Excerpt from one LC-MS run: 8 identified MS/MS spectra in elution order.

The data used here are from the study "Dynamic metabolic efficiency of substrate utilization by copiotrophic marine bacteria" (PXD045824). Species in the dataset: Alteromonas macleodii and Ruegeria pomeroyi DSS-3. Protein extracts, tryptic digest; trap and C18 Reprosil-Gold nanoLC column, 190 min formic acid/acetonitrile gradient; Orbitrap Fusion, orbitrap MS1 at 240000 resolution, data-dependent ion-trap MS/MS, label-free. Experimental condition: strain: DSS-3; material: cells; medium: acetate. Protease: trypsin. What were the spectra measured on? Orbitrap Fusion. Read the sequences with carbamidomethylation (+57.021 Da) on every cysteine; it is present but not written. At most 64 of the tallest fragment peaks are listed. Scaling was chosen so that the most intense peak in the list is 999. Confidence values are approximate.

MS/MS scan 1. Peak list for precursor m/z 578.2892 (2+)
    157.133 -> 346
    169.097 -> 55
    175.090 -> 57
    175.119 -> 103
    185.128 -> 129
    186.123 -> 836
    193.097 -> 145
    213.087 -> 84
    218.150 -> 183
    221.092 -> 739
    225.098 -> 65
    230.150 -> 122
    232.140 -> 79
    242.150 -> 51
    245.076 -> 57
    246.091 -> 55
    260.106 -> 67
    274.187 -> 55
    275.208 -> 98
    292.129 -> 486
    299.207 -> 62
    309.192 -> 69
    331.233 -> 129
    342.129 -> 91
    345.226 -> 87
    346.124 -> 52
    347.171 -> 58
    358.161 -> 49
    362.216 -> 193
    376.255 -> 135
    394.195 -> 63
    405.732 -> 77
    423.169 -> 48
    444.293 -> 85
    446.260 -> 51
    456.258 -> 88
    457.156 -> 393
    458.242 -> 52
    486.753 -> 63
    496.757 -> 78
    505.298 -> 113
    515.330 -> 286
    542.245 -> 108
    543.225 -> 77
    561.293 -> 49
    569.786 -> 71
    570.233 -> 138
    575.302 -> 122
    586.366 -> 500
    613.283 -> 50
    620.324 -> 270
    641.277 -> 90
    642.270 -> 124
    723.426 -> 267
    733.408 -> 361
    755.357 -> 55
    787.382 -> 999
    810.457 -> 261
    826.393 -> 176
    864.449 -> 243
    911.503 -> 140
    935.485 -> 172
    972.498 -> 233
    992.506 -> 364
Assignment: YGAMIDETKK
How sure: very strong, 99%
Bonds covered: 8 of 9
Observed mass: 1154.564 Da
Annotation:
  221.092 b2+
  292.129 b3+
  992.506 y9+
  733.408 y6+
  620.324 y5+
  864.449 y7+
  935.485 y8+
  193.097 a2+
  376.255 y3+
  505.298 y4+
  275.208 y2+
  496.757 y9++
  260.106 internal GAM
  346.124 internal DET
  358.161 internal IDE
  423.169 b4+
Likely co-fragmented peptide: ALGKPDEDIAK (2+, m/z 578.81): b2+ 185.128, y2+ 218.150, b3+ 242.150, y3+ 331.233, y4+ 446.260, y5+ 575.302, y7+ 787.382, b8+ 826.393, y9+ 972.498

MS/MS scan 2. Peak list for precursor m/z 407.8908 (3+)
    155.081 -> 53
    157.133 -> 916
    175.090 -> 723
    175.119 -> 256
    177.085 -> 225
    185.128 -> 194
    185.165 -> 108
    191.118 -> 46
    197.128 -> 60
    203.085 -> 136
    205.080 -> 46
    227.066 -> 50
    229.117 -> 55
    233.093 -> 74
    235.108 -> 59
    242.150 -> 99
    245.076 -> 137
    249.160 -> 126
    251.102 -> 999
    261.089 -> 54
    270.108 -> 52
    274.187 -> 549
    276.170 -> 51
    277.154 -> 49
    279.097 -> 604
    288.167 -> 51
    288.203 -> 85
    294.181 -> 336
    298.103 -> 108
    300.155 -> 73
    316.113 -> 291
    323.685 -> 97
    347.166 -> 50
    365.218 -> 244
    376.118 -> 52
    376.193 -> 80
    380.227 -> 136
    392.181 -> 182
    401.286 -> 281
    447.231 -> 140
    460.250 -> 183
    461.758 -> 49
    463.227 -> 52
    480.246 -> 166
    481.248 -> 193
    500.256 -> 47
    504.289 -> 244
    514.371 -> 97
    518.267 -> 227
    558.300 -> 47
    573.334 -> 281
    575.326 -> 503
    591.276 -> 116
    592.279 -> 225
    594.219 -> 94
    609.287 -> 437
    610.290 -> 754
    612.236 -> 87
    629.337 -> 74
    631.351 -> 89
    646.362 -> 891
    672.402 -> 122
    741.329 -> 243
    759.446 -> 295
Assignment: AIDYLAASNRK
How sure: very strong, 99%
Bonds covered: 6 of 10
Observed mass: 1220.651 Da
Annotation:
  157.133 a2+
  646.362 y6+
  575.326 y5+
  759.446 y7+
  504.289 y4+
  185.128 b2+
  392.181 internal IDY
  380.227 y7++
  323.685 y6++
  300.155 b3+
  288.167 y5++
  461.758 y8++

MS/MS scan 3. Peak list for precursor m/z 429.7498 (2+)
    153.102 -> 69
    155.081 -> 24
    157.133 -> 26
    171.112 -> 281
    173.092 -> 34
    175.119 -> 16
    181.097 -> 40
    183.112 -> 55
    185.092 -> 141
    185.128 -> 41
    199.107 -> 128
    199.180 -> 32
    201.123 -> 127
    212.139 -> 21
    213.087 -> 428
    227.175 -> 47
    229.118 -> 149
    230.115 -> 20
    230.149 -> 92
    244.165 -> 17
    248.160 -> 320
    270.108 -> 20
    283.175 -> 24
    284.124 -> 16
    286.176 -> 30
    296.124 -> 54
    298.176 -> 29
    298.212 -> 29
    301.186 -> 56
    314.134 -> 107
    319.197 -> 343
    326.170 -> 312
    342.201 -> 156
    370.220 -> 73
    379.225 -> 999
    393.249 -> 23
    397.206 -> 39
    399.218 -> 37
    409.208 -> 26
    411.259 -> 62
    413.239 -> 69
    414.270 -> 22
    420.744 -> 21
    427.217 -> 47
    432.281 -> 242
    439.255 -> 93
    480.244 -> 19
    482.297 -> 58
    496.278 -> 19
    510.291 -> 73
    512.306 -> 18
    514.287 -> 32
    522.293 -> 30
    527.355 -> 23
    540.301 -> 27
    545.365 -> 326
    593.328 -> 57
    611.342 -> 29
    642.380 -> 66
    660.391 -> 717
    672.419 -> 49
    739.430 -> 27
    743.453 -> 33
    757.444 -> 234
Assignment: TPDLLATK
How sure: very strong, 99%
Bonds covered: 6 of 7
Observed mass: 857.485 Da
Annotation:
  379.225 y7++
  660.391 y6+
  213.087 internal PD
  319.197 y3+
  545.365 y5+
  248.160 y2+
  326.170 internal PDL
  171.112 a2+
  432.281 y4+
  757.444 y7+
  342.201 internal DLL
  229.118 internal DL
  185.092 internal PD-CO
  199.107 b2+
  201.123 internal DL-CO
  314.134 b3+
  439.255 internal PDLL
  230.149 y2-H2O+
  370.220 y7-H2O++
  510.291 internal PDLLA
  413.239 internal DLLA
  642.380 y6-H2O+
  593.328 b6-H2O+
  301.186 y3-H2O+
  296.124 b3-H2O+
  227.175 internal LL
  427.217 b4+
  185.128 internal LA
  181.097 b2-H2O+
  173.092 internal AT
  199.180 internal LL-CO
  522.293 b5-H2O+
  286.176 internal LAT
  298.212 internal LLA
  611.342 b6+
  739.430 y7-H2O+
  540.301 b5+
  409.208 b4-H2O+
  157.133 internal LA-CO
  155.081 internal AT-H2O
  527.355 y5-H2O+
  414.270 y4-H2O+
  420.744 parent-H2O++
  512.306 a5+

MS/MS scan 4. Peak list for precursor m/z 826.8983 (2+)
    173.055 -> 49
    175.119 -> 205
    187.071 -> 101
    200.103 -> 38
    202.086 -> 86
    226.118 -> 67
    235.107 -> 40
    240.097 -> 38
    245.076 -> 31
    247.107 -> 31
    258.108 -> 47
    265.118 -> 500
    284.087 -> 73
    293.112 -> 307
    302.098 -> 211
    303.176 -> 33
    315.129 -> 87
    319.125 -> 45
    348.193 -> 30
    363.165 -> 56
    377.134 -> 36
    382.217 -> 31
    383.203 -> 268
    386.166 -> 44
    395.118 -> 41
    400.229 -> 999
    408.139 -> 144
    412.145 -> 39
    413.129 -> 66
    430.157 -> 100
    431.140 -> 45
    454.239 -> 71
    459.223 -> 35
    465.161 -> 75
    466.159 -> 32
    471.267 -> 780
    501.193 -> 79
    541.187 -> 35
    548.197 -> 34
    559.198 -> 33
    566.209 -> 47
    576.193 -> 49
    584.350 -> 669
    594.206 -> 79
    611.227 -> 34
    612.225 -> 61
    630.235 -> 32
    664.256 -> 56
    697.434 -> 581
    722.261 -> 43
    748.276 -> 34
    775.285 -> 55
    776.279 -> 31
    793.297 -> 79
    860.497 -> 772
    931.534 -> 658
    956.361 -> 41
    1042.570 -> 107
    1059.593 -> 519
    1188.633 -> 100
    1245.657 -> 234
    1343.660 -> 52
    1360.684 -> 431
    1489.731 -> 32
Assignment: YEDGEQAYILAPQR
How sure: very strong, 99%
Bonds covered: 13 of 13
Observed mass: 1651.782 Da
Annotation:
  400.229 y3+
  471.267 y4+
  860.497 y7+
  584.350 y5+
  931.534 y8+
  697.434 y6+
  1059.593 y9+
  265.118 a2+
  1360.684 y12+
  293.112 b2+
  383.203 y3-NH3+
  1245.657 y11+
  302.098 internal EDG
  175.119 y1+
  408.139 b3+
  1042.570 y9-NH3+
  187.071 internal GE
  430.157 internal DGEQ
  1188.633 y10+
  315.129 internal GEQ
  793.297 b7+
  594.206 b5+
  465.161 b4+
  284.087 internal EDG-H2O
  454.239 y4-NH3+
  226.118 internal PQ
  363.165 internal QAY
  775.285 b7-H2O+
  1343.660 y12-NH3+
  576.193 b5-H2O+
  173.055 internal DG
  258.108 internal EQ
  566.209 a5+
  431.140 internal EDGE
  386.166 internal GEQA
  722.261 b6+
  956.361 b8+
  235.107 internal AY
  240.097 internal EQ-H2O
  200.103 internal QA
  303.176 y2+
  1489.731 y13+
  776.279 b7-NH3+
  245.076 internal ED
  382.217 y3-H2O+
  348.193 internal AYI

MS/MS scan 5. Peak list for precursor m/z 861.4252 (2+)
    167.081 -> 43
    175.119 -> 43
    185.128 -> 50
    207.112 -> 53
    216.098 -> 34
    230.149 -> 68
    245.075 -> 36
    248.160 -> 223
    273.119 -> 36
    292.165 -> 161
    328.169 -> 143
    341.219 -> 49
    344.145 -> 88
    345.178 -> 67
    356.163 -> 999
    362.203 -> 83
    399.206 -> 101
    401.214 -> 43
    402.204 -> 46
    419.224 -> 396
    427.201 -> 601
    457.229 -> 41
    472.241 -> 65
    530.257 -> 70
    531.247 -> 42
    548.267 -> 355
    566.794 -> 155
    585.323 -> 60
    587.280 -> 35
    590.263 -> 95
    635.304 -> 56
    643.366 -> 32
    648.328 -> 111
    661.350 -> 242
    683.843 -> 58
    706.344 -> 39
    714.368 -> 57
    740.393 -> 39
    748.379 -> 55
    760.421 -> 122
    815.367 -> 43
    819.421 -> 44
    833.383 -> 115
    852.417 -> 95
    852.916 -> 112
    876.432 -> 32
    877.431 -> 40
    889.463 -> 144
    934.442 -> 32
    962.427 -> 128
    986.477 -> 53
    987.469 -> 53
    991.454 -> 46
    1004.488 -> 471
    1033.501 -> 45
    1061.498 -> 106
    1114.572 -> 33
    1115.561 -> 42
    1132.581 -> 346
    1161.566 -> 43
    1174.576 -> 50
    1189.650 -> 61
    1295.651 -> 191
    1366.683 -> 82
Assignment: (pyro)-QMLAYKDEVIEGNTK
How sure: very strong, 99%
Bonds covered: 12 of 14
Observed mass: 1720.836 Da
Annotation:
  356.163 b3+
  427.201 b4+
  1004.488 y9+
  419.224 y4+
  548.267 y5+
  1132.581 y10+
  661.350 y6+
  248.160 y2+
  1295.651 y11+
  292.165 internal YK
  566.794 y10++
  889.463 y8+
  328.169 a3+
  962.427 b8+
  760.421 y7+
  833.383 b7+
  852.916 parent-NH3++
  648.328 y11++
  1061.498 b9+
  399.206 a4+
  590.263 b5+
  852.417 parent-H2O++
  344.145 internal DEV
  362.203 y3+
  1366.683 y12+
  530.257 y5-H2O+
  230.149 y2-H2O+
  345.178 y3-NH3+
  472.241 internal KDEV
  683.843 y12++
  986.477 y9-H2O+
  987.469 y9-NH3+
  1174.576 b10+
  185.128 internal LA
  1033.501 a9+
  401.214 y4-H2O+
  531.247 b9++
  1115.561 y10-NH3+
  457.229 internal DEVI
  740.393 y13++
  273.119 internal GNT
  245.075 internal DE
  216.098 internal NT
  1114.572 y10-H2O+

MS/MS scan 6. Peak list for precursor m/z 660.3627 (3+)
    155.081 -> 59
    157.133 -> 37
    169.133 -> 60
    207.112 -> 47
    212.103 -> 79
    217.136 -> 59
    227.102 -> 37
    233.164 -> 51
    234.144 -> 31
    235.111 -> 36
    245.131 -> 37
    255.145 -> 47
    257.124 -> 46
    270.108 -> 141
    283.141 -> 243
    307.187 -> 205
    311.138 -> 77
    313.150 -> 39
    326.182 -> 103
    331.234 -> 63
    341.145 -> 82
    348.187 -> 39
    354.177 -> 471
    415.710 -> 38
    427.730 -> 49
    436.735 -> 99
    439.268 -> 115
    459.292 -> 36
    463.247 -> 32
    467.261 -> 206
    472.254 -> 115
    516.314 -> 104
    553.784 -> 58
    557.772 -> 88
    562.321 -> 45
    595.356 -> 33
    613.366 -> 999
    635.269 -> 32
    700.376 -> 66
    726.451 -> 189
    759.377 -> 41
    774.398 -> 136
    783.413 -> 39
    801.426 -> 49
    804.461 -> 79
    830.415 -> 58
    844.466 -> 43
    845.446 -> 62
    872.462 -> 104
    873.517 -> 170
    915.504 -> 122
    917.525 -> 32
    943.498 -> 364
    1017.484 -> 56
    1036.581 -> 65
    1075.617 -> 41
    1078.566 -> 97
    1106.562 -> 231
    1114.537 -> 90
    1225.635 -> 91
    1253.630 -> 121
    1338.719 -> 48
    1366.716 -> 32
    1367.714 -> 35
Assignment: LGRFPETAAYFLPGGAAIK
How sure: very strong, 99%
Bonds covered: 10 of 18
Observed mass: 1978.066 Da
Annotation:
  613.366 y7+
  354.177 internal PGGAA
  943.498 b9+
  283.141 internal PGGA
  1106.562 b10+
  467.261 internal PGGAAI
  307.187 y7++
  726.451 y8+
  873.517 y9+
  915.504 a9+
  1253.630 b11+
  472.254 b9++
  872.462 b8+
  516.314 y6+
  436.735 b8++
  1078.566 a10+
  1225.635 a11+
  212.103 internal PGG
  311.138 internal YF
  700.376 b6+
  1036.581 y10+
  331.234 y3+
  155.081 internal PG
  553.784 b10++
  801.426 b7+
  427.730 b8-H2O++
  1338.719 a12+
  257.124 internal GGAA
  844.466 a8+
  783.413 b7-H2O+
  227.102 internal PE
  459.292 y5+
  1367.714 b12+ M+1
  463.247 b9-H2O++
  1366.716 b12+

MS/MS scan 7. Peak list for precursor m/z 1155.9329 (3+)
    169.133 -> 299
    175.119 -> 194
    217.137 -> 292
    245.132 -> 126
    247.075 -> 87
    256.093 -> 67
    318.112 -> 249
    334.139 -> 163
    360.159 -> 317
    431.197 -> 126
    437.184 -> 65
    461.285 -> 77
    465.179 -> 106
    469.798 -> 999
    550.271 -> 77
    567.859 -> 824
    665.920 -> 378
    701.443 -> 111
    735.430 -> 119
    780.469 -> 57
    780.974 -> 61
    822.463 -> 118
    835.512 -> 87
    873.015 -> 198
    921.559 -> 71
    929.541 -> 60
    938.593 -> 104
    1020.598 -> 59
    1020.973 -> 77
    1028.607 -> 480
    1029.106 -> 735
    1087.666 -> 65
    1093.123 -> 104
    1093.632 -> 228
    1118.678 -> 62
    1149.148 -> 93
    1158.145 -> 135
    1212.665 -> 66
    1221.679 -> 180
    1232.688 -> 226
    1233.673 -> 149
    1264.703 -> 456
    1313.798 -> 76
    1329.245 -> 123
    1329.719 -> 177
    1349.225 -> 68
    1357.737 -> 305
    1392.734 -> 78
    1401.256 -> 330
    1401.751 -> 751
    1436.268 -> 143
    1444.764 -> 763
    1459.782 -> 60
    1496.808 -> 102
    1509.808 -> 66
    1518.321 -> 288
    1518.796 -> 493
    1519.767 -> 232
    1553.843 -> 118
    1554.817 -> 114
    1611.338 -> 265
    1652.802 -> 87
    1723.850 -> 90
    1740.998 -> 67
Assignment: IMDAFSSGESQQEPTLGGASAAPVPVPGILNLRR
How sure: very strong, 99%
Bonds covered: 18 of 33
Observed mass: 3464.777 Da
Annotation:
  469.798 y8++
  567.859 y10++
  1444.764 y29++
  1401.751 y28++ M+1
  1029.106 y21++ M+1
  1028.607 y21++
  1264.703 y25++
  665.920 y12++
  1401.256 y28++
  360.159 b3+
  1357.737 y27++
  217.137 a2+
  1518.321 y30++
  1611.338 y32++
  318.112 internal MDA
  1093.632 y22++ M+1
  873.015 y18++
  175.119 y1+
  334.139 internal DAF
  1436.268 y29-NH3++
  431.197 b4+
  245.132 b2+
  1329.245 y26++
  1553.843 y31++
  701.443 y13++
  465.179 internal MDAF
  938.593 y8+
  1093.123 y22++
  247.075 internal MD
  835.512 y17-H2O++
  1392.734 y28-NH3++
  461.285 y8-NH3++
  1313.798 y12-NH3+
  921.559 y8-NH3+
  1349.225 y27-NH3++
  1509.808 y30-NH3++
  1212.665 y24-NH3++
  780.974 y15++ M+1
  929.541 y19++
  780.469 y15++

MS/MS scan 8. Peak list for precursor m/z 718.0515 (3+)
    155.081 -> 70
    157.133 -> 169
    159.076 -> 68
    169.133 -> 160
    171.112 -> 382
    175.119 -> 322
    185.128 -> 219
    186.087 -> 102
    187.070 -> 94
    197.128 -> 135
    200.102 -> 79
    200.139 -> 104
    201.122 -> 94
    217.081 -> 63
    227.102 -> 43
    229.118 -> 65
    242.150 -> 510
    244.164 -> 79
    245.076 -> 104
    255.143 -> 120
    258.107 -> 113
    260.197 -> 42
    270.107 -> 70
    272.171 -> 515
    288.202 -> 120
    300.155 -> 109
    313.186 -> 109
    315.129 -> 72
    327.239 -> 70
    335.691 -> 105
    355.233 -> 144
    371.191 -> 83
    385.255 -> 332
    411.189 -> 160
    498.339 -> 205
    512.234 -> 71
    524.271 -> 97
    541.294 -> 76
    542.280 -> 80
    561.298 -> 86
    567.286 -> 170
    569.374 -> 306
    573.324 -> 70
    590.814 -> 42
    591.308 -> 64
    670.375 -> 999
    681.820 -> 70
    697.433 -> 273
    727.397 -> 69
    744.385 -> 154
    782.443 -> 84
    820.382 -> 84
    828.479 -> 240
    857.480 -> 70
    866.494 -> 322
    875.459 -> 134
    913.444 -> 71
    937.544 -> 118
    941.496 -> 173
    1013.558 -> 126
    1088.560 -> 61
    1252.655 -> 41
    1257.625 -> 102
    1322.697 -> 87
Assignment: AVALQADLLDEGQMQALLPR
How sure: very strong, 99%
Bonds covered: 13 of 19
Observed mass: 2151.133 Da
Annotation:
  272.171 y2+
  242.150 b3+
  171.112 b2+
  385.255 y3+
  175.119 y1+
  569.374 y5+
  697.433 y6+
  828.479 y7+
  498.339 y4+
  355.233 b4+
  1013.558 y9+
  255.143 y2-NH3+
  313.186 internal ALQ
  300.155 internal ADL
  1257.625 y11+
  782.443 b8+
  315.129 internal QAD
  327.239 a4+